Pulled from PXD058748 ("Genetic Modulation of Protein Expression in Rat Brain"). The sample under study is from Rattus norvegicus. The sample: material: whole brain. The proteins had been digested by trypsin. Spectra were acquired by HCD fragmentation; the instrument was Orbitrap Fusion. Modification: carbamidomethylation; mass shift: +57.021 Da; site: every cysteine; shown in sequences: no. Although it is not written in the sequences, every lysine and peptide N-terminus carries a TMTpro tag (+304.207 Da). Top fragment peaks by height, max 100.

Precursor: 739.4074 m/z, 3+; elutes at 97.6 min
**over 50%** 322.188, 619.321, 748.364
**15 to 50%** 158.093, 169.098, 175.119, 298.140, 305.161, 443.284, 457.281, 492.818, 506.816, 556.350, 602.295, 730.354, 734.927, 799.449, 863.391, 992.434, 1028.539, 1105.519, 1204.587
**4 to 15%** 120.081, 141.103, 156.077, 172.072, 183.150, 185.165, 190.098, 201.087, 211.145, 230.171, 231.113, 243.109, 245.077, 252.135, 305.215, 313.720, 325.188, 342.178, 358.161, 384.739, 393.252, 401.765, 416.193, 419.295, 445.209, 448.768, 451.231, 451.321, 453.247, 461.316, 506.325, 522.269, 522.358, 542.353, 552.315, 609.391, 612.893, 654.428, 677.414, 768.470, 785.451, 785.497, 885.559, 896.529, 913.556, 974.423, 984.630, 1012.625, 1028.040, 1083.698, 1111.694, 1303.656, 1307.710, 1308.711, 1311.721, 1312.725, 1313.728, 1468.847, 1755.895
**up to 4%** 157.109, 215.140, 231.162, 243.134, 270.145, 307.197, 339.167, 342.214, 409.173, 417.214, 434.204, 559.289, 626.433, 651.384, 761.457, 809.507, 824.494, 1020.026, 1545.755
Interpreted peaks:
m/z 120.081: Imm-F
m/z 141.103: internal-PA-CO
m/z 157.109: y1-H2O
m/z 158.093: y1-NH3
m/z 169.098: internal-PA
m/z 175.119: y1
m/z 183.150: internal-PI-CO
m/z 201.087: internal-AE
m/z 211.145: internal-PI
m/z 215.140: internal-LE-CO
m/z 231.162: b1 2+
m/z 243.109: internal-NQ
m/z 243.134: internal-LE
m/z 245.077: internal-ED
m/z 298.140: internal-EPA
m/z 305.161: y2-NH3
m/z 305.215: intact tag
m/z 322.188: y2
m/z 325.188: internal-PIN
m/z 342.178: internal-NQV
m/z 358.161: internal-LED
m/z 384.739: b4-NH3 2+
m/z 393.252: b4 2+
m/z 434.204: y3-NH3
m/z 445.209: internal-PAEF
m/z 448.768: b5-NH3 2+
m/z 451.231: y3
m/z 453.247: internal-PINQ
m/z 457.281: b5 2+
m/z 461.316: b1
m/z 506.816: b6 2+
m/z 522.269: y4
m/z 552.315: internal-PINQV
m/z 556.350: b7 2+
m/z 602.295: y5-NH3
m/z 612.893: b8 2+
m/z 619.321: y5
m/z 651.384: internal-PINQVV
m/z 654.428: b3-NH3
m/z 677.414: b9 2+
m/z 730.354: y6-H2O
m/z 734.927: b10 2+
m/z 748.364: y6
m/z 768.470: b4-NH3
m/z 785.497: b4
m/z 799.449: b11 2+
m/z 863.391: y7
m/z 885.559: a5
m/z 896.529: b5-NH3
m/z 913.556: b5
m/z 974.423: y8-H2O
m/z 984.630: a6
m/z 992.434: y8
m/z 1012.625: b6
m/z 1083.698: a7
m/z 1105.519: y9
m/z 1111.694: b7
m/z 1204.587: y10
m/z 1303.656: y11
m/z 1468.847: b10
m/z 1545.755: y13
m/z 1755.895: y15
Best hit: RPINQVVLEDEPAEFR
Confidence: almost certain, 99%
Modifications: only the fixed ones; Molecular formula: C92[13C]7H159N25[15N]2O30; Monoisotopic mass: 2215.1922 Da; Error: +3.7 ppm; Matched intensity: 78%; Bonds covered: 14 of 15; Species: Rattus norvegicus; Neutral mass: 2215.200 Da; Order not fixed by the main ion series: P2-I3